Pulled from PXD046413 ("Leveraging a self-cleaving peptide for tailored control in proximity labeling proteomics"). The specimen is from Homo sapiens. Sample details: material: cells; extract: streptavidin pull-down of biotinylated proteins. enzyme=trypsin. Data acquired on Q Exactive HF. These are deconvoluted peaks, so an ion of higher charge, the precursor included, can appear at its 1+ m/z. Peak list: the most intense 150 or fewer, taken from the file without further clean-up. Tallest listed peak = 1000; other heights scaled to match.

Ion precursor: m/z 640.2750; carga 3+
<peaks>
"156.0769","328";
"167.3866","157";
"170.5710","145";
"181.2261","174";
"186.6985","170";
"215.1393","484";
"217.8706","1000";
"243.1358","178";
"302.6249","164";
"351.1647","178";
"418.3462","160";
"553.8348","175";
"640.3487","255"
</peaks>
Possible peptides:
1) EIYEM(+15.99)ESLQWENM(+15.99)GK [60%]
Measured neutral mass: 1917.803 Da
Explained peaks: a2 215.1393 | b2 243.1358 | y3 351.1647